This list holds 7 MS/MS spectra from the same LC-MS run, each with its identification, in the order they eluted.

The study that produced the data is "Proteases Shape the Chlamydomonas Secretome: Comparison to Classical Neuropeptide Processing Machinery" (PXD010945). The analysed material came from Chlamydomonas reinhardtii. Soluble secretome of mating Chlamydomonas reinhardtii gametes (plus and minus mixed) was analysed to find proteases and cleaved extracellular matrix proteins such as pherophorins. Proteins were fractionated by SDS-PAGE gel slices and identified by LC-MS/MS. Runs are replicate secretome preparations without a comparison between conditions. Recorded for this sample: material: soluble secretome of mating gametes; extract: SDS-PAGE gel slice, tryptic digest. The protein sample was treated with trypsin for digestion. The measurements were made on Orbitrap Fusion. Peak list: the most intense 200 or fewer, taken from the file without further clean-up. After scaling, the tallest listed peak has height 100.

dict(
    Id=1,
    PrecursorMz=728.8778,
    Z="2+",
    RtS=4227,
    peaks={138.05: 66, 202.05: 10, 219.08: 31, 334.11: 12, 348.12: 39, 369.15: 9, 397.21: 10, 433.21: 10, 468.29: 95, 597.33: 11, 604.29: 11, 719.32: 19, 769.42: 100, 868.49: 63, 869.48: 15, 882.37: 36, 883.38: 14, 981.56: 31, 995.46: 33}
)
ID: AAADM(+15.99)LVTAEPPVR
Estimated confidence: 90%
Alternative assignments: nothing close
Theoretical neutral mass: 1455.7392 Da
Cleavages seen: 5 of 13
Organism: Chlamydomonas reinhardtii
Marked peaks:
| m/z | ion |
|---|---|
| 334.11 | int(ADM(+15.99)) |
| 468.29 | y4 |
| 597.33 | y5 |
| 769.42 | y7 |
| 868.49 | y8 |
| 869.48 | y8 13C |
| 981.56 | y9 |

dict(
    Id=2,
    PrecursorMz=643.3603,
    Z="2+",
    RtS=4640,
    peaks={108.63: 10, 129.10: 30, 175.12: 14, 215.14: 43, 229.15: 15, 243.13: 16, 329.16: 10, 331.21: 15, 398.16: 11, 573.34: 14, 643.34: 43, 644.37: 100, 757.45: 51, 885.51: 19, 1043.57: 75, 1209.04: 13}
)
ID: IEGTQIALEGVR
Estimated confidence: 99%
Alternative assignments: nothing close
Theoretical neutral mass: 1284.7038 Da
Cleavages seen: 6 of 11
Organism: Chlamydomonas reinhardtii
Marked peaks:
| m/z | ion |
|---|---|
| 175.12 | y1 |
| 215.14 | a2 |
| 243.13 | b2 |
| 331.21 | y3 |
| 573.34 | y5 |
| 757.45 | y7 |
| 885.51 | y8 |
| 1043.57 | y10 |

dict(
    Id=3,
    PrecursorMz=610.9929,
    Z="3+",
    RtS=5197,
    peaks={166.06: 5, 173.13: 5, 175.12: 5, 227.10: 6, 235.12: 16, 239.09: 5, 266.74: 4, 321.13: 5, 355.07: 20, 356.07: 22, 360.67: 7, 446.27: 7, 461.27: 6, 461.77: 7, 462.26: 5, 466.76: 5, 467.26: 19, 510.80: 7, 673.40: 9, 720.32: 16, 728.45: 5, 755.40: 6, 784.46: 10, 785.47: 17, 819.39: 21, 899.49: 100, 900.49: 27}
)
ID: DKETVM(+15.99)VIPENLAVTR
Estimated confidence: 90%
Alternative assignments: nothing close
Theoretical neutral mass: 1829.9557 Da
Cleavages seen: 6 of 15
Organism: Chlamydomonas reinhardtii
Marked peaks:
| m/z | ion |
|---|---|
| 175.12 | y1 |
| 227.10 | b2-NH3 |
| 360.67 | b6^2+ |
| 446.27 | y4 |
| 673.40 | y6 |
| 720.32 | b6 |
| 755.40 | b7-CH4SO |
| 819.39 | b7 |
| 899.49 | y8 |
| 900.49 | y8 13C |

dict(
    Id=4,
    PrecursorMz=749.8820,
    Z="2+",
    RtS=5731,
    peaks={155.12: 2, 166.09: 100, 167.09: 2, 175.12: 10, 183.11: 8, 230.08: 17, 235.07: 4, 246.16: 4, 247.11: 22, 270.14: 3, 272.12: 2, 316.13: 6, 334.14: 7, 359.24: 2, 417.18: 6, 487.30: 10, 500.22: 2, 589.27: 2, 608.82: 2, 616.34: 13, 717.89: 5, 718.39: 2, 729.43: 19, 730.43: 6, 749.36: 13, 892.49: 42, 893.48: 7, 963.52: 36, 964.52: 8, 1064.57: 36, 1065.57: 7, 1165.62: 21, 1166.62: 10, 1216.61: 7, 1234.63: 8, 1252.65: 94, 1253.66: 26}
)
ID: VM(+15.99)STTAYLEQLAR
Estimated confidence: 99%
Alternative assignments: nothing close
Theoretical neutral mass: 1497.7497 Da
Cleavages seen: 11 of 12
Organism: Chlamydomonas reinhardtii
Marked peaks:
| m/z | ion |
|---|---|
| 175.12 | y1 |
| 183.11 | b2-CH4SO |
| 235.07 | int(M(+15.99)S) |
| 246.16 | y2 |
| 247.11 | b2 |
| 270.14 | b3-CH4SO |
| 316.13 | b3-H2O |
| 334.14 | b3 |
| 359.24 | y3 |
| 417.18 | b4-H2O |
| 487.30 | y4 |
| 616.34 | y5 |
| 729.43 | y6 |
| 730.43 | y6 13C |
| 892.49 | y7 |
| 893.48 | y7 13C |
| 963.52 | y8 |
| 964.52 | y8 13C |
| 1064.57 | y9 |
| 1065.57 | y9 13C |
| 1165.62 | y10 |
| 1166.62 | y10 13C |
| 1234.63 | y11-H2O |
| 1252.65 | y11 |
| 1253.66 | y11 13C |

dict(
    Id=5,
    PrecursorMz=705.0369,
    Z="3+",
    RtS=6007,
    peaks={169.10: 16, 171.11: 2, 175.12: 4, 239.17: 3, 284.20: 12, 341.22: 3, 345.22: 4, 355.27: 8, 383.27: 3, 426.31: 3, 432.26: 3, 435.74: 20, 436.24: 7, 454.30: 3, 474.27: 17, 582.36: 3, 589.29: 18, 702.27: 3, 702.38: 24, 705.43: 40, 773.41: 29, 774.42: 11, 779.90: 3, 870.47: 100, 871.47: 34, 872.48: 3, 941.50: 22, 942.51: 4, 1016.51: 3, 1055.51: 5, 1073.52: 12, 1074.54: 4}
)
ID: IGLVAQTM(+15.99)GEGVAPAIDEAVR
Estimated confidence: 99%
Alternative assignments: nothing close
Theoretical neutral mass: 2112.0885 Da
Cleavages seen: 15 of 20
Organism: Chlamydomonas reinhardtii
Marked peaks:
| m/z | ion |
|---|---|
| 169.10 | int(AP) |
| 171.11 | b2 |
| 175.12 | y1 |
| 284.20 | b3 |
| 341.22 | int(GLVA) |
| 345.22 | y3 |
| 355.27 | a4 |
| 383.27 | b4 |
| 426.31 | a5 |
| 435.74 | y8^2+ |
| 436.24 | y8^2+ 13C |
| 454.30 | b5 |
| 474.27 | y4 |
| 582.36 | b6 |
| 589.29 | y5 |
| 702.38 | y6 |
| 773.41 | y7 |
| 774.42 | y7 13C |
| 870.47 | y8 |
| 871.47 | y8 13C |
| 872.48 | y8 13C2 |
| 941.50 | y9 |
| 942.51 | y9 13C |
| 1016.51 | b10 |
| 1055.51 | b11-H2O |
| 1073.52 | b11 |

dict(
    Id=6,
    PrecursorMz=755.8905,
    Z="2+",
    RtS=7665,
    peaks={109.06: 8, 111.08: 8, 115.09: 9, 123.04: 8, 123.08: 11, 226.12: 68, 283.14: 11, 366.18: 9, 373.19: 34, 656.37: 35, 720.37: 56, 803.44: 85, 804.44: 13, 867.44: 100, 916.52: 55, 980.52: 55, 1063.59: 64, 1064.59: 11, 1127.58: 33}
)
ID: TGPQFIFGLDM(+15.99)LR
Estimated confidence: 90%
Alternative assignments: nothing close
Theoretical neutral mass: 1509.7650 Da
Cleavages seen: 4 of 12
Organism: Chlamydomonas reinhardtii
Marked peaks:
| m/z | ion |
|---|---|
| 283.14 | int(GPQ) |
| 366.18 | b4-H2O |
| 373.19 | int(PQF) |
| 656.37 | y6-CH4SO |
| 720.37 | y6 |
| 803.44 | y7-CH4SO |
| 804.44 | y7-CH4SO 13C |
| 867.44 | y7 |
| 916.52 | y8-CH4SO |
| 980.52 | y8 |
| 1063.59 | y9-CH4SO |
| 1064.59 | y9-CH4SO 13C |
| 1127.58 | y9 |

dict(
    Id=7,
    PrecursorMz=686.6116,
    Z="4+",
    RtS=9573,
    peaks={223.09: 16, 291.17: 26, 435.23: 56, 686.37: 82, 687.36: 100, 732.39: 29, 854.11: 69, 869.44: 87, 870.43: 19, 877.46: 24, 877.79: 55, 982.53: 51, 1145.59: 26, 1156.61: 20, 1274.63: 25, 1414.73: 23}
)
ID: LAEEIRPFVVDTVEYLHEALQSGK
Estimated confidence: 90%
Alternative assignments: nothing close
Theoretical neutral mass: 2742.4228 Da
Cleavages seen: 7 of 23
Organism: Chlamydomonas reinhardtii
Marked peaks:
| m/z | ion |
|---|---|
| 291.17 | y3 |
| 435.23 | y8^2+ |
| 732.39 | y7 |
| 869.44 | y8 |
| 877.46 | y23^3+ |
| 877.79 | y23^3+ 13C |
| 982.53 | y9 |
| 1145.59 | y10 |
| 1274.63 | y11 |